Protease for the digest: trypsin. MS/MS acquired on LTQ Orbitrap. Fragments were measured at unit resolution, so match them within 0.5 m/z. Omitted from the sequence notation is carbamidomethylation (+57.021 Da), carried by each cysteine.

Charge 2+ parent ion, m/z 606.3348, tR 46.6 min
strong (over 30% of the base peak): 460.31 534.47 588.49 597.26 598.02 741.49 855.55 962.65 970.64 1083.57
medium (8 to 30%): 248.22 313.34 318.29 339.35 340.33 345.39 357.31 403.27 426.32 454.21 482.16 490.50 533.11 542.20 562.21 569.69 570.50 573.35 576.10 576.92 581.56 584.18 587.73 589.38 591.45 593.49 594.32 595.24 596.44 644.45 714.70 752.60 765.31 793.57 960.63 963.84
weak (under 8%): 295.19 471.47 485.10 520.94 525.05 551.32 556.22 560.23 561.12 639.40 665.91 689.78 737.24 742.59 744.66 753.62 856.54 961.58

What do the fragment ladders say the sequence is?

Precursor (2+) at m/z 606.3348: neutral mass 1210.655 Da.

The y-ion series, read from the C-terminus, with a start of 19.018 (water plus a proton):
y(n) 403.27: +384.25 = a gap that this step does not resolve
y(n) 460.31: +57.04 = G
y(n) 573.35: +113.04 = L/I
y(n) 644.45: +71.10 = A
y(n) 741.49: +97.04 = P
y(n) 855.55: +114.06 = N
y(n) 970.64: +115.09 = D
y(n) 1083.57: +112.93 = L/I
How far from the last y ion to MH+? 128.09 = K/Q

b series, read from the N-terminus, beginning at a proton (1.007):
b(n) 357.31: +356.30 = a gap that this step does not resolve
b(n) 471.47: +114.16 = N
b(n) 639.40: +167.93 = a gap, perhaps A + P
b(n) 752.60: +113.20 = L/I

That gives (K/Q)LDNPALG[384.25]; these steps do not settle the rest. Mass does not tell L from I, so L stands for either.

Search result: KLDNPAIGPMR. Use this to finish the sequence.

- PMR: calculated 384.194, observed 384.25
Whole peptide: calculated 1210.649 Da, measured 1210.655.

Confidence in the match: 99%
Peak annotations:
b3-H2O 339.35
b3-NH3 340.33
b3 357.31
y3 403.27
b4-NH3 454.21
y4 460.31
b4 471.47
b5-NH3 551.32
y5 573.35
prec-H2O++ 597.26
b6 639.40
y6 644.45
y7 741.49
y7 isotope 742.59
b7 752.60
b7 isotope 753.62
y8 855.55
y8 isotope 856.54
y9 970.64
y10 1083.57